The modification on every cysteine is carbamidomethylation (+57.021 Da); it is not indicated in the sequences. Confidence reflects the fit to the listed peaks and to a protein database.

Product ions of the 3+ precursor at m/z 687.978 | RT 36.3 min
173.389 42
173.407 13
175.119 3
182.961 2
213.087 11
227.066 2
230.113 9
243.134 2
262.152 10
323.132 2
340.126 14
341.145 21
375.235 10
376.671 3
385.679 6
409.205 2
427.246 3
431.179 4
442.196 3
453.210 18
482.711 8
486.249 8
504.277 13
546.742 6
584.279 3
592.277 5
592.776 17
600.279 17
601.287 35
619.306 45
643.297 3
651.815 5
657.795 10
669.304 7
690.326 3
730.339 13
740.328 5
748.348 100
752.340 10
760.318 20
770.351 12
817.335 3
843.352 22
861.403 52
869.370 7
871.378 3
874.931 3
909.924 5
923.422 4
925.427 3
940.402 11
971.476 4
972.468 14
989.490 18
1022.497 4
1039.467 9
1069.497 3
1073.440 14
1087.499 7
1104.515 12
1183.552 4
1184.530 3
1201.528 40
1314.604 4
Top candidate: DSHIFCTPDQLEDELSR
How sure: high
PTMs: only the fixed ones; Formula: C86H132N24O33S; Share of listed intensity explained: 64%; Peptide ends: one end was not made by the enzyme; Residues whose order the peaks leave open: D1-H3, Q10-L11
Ion assignments:
175.12: y1
213.09: int. PD
243.13: int. LE
262.15: y2
340.13: b3
341.15: int. PDQ
375.24: y3
431.18: b7^2
442.20: int. TPDQ
453.21: b4
486.25: y8-18^2
504.28: y4
592.28: y10-18^2
592.78: y10-17^2
600.28: b5
601.29: y10^2
619.31: y5
643.30: y11-17^2
651.82: y11^2
657.80: b11^2
730.34: y6-18
748.35: y6
760.32: b6
843.35: b7-18
940.40: b8-18
971.48: y8-18
972.47: y8-17
989.49: y8
1073.44: b9
1087.50: y9-17
1104.52: y9
1183.55: y10-18

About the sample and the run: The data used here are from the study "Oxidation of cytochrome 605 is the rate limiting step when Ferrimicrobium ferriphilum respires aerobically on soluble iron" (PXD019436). The sample material stems from Ferrimicrobium acidiphilum DSM 19497. Sample details: run type: fraction series; strain: DSM 19497; material: cells; fraction: basic reverse phase fraction 05. The sample was digested using trypsin. Instrument: Orbitrap Fusion (fragmentation by HCD).